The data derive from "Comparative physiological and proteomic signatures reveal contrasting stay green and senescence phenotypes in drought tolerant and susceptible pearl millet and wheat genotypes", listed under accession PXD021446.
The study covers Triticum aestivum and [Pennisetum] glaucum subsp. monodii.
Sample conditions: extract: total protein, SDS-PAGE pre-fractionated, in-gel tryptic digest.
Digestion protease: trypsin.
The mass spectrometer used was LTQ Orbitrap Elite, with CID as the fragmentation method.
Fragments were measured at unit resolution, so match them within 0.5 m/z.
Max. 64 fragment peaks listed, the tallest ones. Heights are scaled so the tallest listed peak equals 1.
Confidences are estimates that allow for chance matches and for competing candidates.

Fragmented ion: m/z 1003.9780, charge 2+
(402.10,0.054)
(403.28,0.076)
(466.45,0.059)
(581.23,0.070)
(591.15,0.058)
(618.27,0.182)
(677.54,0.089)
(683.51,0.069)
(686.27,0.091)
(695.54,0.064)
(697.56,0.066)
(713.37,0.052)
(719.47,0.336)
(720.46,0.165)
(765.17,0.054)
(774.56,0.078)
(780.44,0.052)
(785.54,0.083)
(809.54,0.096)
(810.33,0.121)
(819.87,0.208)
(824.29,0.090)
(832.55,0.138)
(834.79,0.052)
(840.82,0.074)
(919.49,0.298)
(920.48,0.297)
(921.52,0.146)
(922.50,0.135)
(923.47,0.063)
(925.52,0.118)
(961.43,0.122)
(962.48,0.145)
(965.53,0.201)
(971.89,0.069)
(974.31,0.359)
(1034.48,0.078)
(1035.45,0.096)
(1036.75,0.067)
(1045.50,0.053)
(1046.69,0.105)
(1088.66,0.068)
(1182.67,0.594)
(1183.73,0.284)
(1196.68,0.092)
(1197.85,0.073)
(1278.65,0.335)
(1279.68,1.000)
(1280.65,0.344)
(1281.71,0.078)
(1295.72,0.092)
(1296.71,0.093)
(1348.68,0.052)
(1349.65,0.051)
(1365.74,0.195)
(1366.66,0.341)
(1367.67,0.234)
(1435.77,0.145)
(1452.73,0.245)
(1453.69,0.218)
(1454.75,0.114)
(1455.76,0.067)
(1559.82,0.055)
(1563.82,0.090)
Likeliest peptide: YYGK[Carbamyl]SSPFDSLTTDNLR (prob. 80%) / anything else (prob. 20%)
Precursor neutral mass: 2005.941 Da
What each peak is:
y5	618.27
y12^2	683.51
b12^2	695.54
y6	719.47
y6 M+1	720.46
y7	832.55
y8	919.49
y9	1034.48
b9	1088.66
y11	1278.65
y12-NH3	1348.68
y12-NH3 M+1	1349.65
y12	1365.74
y13-NH3	1435.77
y13	1452.73
y13 M+1	1453.69